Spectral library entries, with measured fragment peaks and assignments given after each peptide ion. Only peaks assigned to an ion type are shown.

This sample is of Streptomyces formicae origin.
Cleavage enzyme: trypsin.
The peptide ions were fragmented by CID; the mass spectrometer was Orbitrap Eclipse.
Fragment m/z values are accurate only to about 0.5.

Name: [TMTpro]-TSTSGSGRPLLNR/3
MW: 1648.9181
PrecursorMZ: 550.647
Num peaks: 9
175.06 15 y1
406.25 10 b1
493.43 6 b2
515.40 13 y4
519.70 81 b8(2+)
544.98 100 parent-H2O(3+)
612.43 98 y5
681.82 22 b11(2+)
738.39 86 b5 or b12(2+)
Assignment confidence: confident, 99%

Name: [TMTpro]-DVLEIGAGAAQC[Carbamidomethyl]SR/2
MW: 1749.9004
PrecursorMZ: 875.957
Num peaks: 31
420.17 37 b1
519.30 27 b2
550.22 5 y4
621.33 9 y5
632.38 26 b3
732.25 6 y7-NH3
749.35 18 y7
761.46 100 b4
762.53 6 b4 M+1
820.40 14 y8
846.46 10 a5
859.39 5 y9-H2O
860.33 8 y9-NH3
867.08 42 parent-H2O(2+)
931.57 18 b6
990.48 61 y10
991.45 6 y10 M+1
1002.66 16 b7
1059.61 9 b8
1119.56 37 y11
1120.54 5 y11 M+1
1130.63 12 b9
1201.76 11 b10
1232.65 47 y12
1233.59 6 y12 M+1
1329.73 7 b11
1331.73 76 y13
1332.67 14 y13 M+1
1489.72 4 b12
1576.74 5 b13
1577.75 5 b13 M+1
Assignment confidence: confident, 99%